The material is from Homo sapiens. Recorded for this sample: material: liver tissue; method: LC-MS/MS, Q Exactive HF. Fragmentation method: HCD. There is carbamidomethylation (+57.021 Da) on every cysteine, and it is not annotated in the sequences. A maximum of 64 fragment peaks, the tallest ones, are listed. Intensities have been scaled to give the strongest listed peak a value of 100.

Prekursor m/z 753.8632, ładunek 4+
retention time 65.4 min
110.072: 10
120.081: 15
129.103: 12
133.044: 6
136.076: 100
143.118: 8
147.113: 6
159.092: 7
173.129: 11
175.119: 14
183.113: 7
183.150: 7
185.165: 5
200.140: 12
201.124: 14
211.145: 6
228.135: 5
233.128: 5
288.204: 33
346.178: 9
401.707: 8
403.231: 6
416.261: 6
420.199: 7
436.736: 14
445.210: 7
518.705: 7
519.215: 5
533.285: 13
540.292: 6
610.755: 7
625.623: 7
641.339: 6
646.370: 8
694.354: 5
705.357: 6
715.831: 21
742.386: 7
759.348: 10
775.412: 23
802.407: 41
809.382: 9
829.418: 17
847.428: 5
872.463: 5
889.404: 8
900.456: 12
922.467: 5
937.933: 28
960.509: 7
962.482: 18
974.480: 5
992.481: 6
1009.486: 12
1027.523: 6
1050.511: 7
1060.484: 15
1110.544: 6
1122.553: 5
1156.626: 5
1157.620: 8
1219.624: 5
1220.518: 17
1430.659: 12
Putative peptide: LSYPGAGHLIEPPYSPLCCASTTHDLR
Confidence in the match: 0.99
Formula: C132H202N36O41S2 | Mass error: -1.1 ppm | Intensity explained: 56% | Backbone bonds with an ion: 16 of 26 | From protein: Bile acid-CoA:amino acid N-acyltransferase (BAAT, Q14032) | Residues: 355-381 | Organism: Homo sapiens | Precursor neutral mass: 3011.424 Da
Assigned peaks:
110.072: 10 (imm(H))
120.081: 15 (unknown)
129.103: 12 (unknown)
133.044: 6 (imm(C(cam)))
136.076: 100 (imm(Y))
143.118: 8 (unknown)
147.113: 6 (unknown)
159.092: 7 (unknown)
173.129: 11 (a2)
175.119: 14 (y1)
183.113: 7 (b2-H2O)
183.150: 7 (int. PL-CO)
185.165: 5 (unknown)
200.140: 12 (unknown)
201.124: 14 (b2)
211.145: 6 (int. PL)
228.135: 5 (unknown)
233.128: 5 (unknown)
288.204: 33 (y2)
346.178: 9 (b3-H2O)
401.707: 8 (unknown)
403.231: 6 (y3)
416.261: 6 (unknown)
420.199: 7 (int. PGAGH)
436.736: 14 (unknown)
445.210: 7 (y11^3+)
518.705: 7 (unknown)
519.215: 5 (unknown)
533.285: 13 (int. PGAGHL)
540.292: 6 (y4)
610.755: 7 (unknown)
625.623: 7 (y16^3+)
641.339: 6 (y5)
646.370: 8 (unknown)
694.354: 5 (unknown)
705.357: 6 (unknown)
715.831: 21 (y12^2+)
742.386: 7 (y6)
759.348: 10 (y13^2+)
775.412: 23 (unknown)
802.407: 41 (unknown)
809.382: 9 (unknown)
829.418: 17 (y7)
847.428: 5 (unknown)
872.463: 5 (unknown)
889.404: 8 (y15^2+)
900.456: 12 (y8)
922.467: 5 (unknown)
937.933: 28 (y16^2+)
960.509: 7 (unknown)
962.482: 18 (unknown)
974.480: 5 (unknown)
992.481: 6 (unknown)
1009.486: 12 (unknown)
1027.523: 6 (unknown)
1050.511: 7 (unknown)
1060.484: 15 (y9)
1110.544: 6 (unknown)
1122.553: 5 (unknown)
1156.626: 5 (unknown)
1157.620: 8 (unknown)
1219.624: 5 (unknown)
1220.518: 17 (y10)
1430.659: 12 (y12)